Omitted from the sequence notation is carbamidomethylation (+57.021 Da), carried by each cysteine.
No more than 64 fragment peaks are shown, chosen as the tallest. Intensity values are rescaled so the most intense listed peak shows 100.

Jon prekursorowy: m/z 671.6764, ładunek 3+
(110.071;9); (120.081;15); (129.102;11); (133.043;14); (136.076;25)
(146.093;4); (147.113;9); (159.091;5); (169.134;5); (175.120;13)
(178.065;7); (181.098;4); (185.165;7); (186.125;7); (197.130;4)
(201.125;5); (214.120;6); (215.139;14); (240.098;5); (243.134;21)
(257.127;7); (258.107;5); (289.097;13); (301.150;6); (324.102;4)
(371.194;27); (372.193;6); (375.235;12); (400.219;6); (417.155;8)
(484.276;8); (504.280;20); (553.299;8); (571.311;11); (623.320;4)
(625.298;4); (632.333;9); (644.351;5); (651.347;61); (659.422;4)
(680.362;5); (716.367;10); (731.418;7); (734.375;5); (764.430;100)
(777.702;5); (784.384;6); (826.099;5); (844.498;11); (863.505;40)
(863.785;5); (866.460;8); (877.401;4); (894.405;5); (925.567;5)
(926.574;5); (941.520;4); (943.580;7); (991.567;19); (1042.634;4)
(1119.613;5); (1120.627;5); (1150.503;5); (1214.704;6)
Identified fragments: y1 +R at 175.120, y3 +TV at 375.235, y4 +E at 504.280, y5 +F at 651.347, y6 +L at 764.430, y7 +V at 863.505, y8 +Q at 991.567, y9 +Q at 1119.613, b2 +IE at 243.134, b3 +Q at 371.194, b4 +L at 484.276, b5 +S at 571.311, b6 +Y at 734.375, b7 +C at 894.405, b9 +QQ at 1150.503, b5-H2O at 553.299, b6-H2O at 716.367, a2 at 215.139, internal LS at 201.125, internal EQ-H2O at 240.098, internal QQ at 257.127, internal EQ at 258.107, internal CQ at 289.097, internal YC at 324.102, internal CQQ at 417.155, Imm-F at 120.081, Imm-C(cam) at 133.043, Imm-Y at 136.076
Suggested sequence: IEQLSYCQQVLFETVR (99%)
Precursor mass error: +1.8 ppm
Intensity explained: 69%
Protein: Cytochrome P450 20A1 (Cyp20a1, Q8BKE6)
Organism: Mus musculus
Residues the ladder does not order: I1-E2, T14-V15

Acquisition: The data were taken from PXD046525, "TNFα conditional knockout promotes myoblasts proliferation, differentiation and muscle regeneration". Source species: Mus musculus. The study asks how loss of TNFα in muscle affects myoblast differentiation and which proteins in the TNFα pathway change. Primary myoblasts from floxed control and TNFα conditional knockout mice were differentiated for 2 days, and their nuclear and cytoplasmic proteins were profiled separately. Sample conditions: material: primary myoblasts; genotype: floxed control (Tnf flox); time: 2 days differentiation; extract: cytoplasmic protein fraction. Protein cleavage by trypsin. Instrument used: Orbitrap Exploris 480. Fragmentation used: HCD.